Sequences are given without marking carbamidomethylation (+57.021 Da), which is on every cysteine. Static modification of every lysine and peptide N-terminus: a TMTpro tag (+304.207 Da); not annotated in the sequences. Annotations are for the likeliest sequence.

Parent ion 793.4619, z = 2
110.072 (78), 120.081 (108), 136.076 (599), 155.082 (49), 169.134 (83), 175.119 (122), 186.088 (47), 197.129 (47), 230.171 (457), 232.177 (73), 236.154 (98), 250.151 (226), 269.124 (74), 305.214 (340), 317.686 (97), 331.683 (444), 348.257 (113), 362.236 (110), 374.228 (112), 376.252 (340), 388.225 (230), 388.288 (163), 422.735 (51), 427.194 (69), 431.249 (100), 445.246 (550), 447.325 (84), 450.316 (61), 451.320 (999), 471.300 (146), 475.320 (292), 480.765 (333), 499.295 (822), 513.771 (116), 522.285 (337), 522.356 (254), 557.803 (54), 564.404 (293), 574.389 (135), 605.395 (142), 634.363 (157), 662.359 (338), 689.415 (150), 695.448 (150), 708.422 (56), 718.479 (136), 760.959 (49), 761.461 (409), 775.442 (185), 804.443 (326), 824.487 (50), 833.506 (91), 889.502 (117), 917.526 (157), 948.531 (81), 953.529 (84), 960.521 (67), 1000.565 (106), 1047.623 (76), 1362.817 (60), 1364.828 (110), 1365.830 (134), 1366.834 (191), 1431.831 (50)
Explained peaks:
451.320 y(1)
761.461 precursor-CH4SO++
305.214 tag ion
376.252 b(1)
804.443 b(5)
475.320 b(2)
522.356 y(2)
917.526 b(6)
689.415 b(4)
605.395 y(3)-CH4SO
718.479 y(4)-CH4SO
574.389 b(3)
348.257 a(1)
1000.565 b(7)-CH4SO
833.506 y(5)-CH4SO
447.325 a(2)
948.531 y(6)-CH4SO
ID: AVVDDLM(ox)AK (secure)
Molecular formula: C57[13C]14H122N12[15N]4O21S
Theoretical neutral mass: 1584.9042 Da
Error: +3.2 ppm
Matched intensity: 34%
Measured neutral mass: 1584.909 Da
Residues the ladder does not order: none

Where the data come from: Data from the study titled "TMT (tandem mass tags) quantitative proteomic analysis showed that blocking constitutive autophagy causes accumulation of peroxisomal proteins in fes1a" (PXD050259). Sample organism: Arabidopsis thaliana. Experimental condition: material: seedlings; medium: MS solid medium. Digestion enzyme: trypsin. Spectra from Q Exactive HF, fragmentation method HCD.